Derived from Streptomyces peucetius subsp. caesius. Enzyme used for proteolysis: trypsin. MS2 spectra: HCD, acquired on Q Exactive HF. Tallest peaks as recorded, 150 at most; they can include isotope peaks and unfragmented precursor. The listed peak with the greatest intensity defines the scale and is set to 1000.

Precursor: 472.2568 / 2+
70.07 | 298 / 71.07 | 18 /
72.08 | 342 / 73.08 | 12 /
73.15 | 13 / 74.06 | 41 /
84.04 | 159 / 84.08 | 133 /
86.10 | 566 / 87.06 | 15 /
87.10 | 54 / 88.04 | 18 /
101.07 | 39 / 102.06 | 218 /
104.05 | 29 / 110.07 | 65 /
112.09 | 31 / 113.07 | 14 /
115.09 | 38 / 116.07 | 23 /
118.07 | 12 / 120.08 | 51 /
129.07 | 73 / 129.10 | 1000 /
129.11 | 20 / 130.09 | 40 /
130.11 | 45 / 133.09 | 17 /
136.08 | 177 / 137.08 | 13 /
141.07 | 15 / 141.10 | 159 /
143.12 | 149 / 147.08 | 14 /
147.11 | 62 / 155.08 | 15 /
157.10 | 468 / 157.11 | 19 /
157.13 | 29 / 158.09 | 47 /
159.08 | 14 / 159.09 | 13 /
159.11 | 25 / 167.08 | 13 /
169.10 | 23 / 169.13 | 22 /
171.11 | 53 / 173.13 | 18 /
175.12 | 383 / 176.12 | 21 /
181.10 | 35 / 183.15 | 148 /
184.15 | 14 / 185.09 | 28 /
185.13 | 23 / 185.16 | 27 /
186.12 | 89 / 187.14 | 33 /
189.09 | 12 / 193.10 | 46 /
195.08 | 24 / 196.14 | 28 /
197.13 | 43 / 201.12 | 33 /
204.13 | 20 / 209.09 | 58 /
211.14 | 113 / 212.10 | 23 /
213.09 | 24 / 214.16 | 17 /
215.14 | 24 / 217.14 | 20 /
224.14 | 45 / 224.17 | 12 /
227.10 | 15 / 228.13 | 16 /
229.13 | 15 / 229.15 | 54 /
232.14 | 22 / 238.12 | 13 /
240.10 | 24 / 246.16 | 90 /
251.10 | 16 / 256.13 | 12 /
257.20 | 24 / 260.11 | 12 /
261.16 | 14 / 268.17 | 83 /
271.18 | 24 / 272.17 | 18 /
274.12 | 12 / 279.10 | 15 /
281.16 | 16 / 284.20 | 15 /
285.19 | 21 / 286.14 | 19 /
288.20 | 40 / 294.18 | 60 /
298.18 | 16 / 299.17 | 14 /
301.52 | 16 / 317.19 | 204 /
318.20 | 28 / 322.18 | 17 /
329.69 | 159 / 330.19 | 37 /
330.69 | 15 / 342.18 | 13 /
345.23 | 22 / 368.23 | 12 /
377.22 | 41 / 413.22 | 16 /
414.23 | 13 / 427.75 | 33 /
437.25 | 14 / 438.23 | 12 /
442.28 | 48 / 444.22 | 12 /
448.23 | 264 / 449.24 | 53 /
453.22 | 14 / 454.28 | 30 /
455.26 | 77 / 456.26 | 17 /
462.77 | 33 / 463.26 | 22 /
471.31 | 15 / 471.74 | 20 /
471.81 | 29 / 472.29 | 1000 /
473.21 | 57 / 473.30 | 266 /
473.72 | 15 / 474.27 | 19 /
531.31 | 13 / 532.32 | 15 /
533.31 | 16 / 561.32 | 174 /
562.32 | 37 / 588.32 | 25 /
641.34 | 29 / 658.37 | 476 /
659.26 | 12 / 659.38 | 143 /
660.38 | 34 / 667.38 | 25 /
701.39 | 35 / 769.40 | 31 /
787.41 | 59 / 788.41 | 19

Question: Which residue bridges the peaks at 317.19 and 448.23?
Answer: That is a gap of 131.04, so it matches methionine (M) (residue mass 131.04).

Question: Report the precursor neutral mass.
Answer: 942.499 Da, the result of (m/z minus 1.00728) times 2.

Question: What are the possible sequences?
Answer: {"GVEPLMAAR": "99%"}

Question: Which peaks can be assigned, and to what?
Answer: 175.12 y1 +R; 246.16 y2 +A; 317.19 y3 +A; 448.23 y4 +M; 561.32 y5 +L; 281.16 y5^2+; 658.37 y6 +P; 329.69 y6^2+; 787.41 y7 +E; 157.10 b2 +GV; 286.14 b3 +E; 157.11 y1-18; 158.09 y1-17; 229.13 y2-17; 641.34 y6-17; 129.10 a2; 183.15 internal-PL-28; 209.09 internal-EP-18; 211.14 internal-PL; 227.10 internal-EP; 274.12 internal-MAA; 342.18 internal-PLM; 413.22 internal-PLMA; 70.07 Imm-P; 72.08 Imm-V; 84.04 Imm-E-18; 86.10 Imm-L/I; 102.06 Imm-E; 104.05 Imm-M; 112.09 Imm-R-17; 71.07 Imm-P M+1; 73.08 Imm-V M+1; 87.10 Imm-L/I M+1; 130.11 a2 M+1; 176.12 y1 M+1; 184.15 internal-PL-28 M+1; 318.20 y3 M+1; 330.19 y6^2+ M+1; 449.24 y4 M+1; 562.32 y5 M+1; 659.38 y6 M+1; 660.38 y6 M+2; 788.41 y7 M+1

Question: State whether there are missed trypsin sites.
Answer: No missed cleavages.

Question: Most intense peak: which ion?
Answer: The annotation at m/z 129.10 is a2, which stands for the first 2 residues (GV), charge 1+, minus CO.